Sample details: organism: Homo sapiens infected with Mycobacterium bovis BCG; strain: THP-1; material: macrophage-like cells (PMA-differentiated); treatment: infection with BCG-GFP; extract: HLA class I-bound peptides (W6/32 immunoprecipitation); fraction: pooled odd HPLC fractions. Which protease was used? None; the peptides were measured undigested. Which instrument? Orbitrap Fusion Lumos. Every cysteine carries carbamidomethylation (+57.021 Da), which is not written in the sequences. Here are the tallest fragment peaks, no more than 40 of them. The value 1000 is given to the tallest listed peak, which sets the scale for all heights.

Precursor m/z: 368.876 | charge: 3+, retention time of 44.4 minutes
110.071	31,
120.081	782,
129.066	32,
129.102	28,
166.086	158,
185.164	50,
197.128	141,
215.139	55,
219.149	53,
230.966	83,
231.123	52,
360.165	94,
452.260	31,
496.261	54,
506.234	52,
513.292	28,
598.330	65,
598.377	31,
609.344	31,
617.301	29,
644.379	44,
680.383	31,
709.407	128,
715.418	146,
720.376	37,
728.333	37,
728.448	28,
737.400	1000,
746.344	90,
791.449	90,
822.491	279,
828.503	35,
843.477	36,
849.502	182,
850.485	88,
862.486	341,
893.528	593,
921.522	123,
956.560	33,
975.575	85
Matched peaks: 166.086 (y1 +F); 791.449 (y6); 862.486 (y7 +A); 975.575 (y8 +I); 452.260 (b4-H2O); 737.400 (b6-H2O); 850.485 (b7-H2O); 921.522 (b8-H2O); 215.139 (a2); 513.292 (internal-ARER); 120.081 (Imm-F)
Proposed peptide: EIARERLAF - high, 99%
Modifications: none | Monoisotopic mass: 1103.6087 Da | Share of listed intensity explained: 52% | From protein: Scaffold attachment factor B1 (SAFB, Q15424) | Measured neutral mass: 1103.606 Da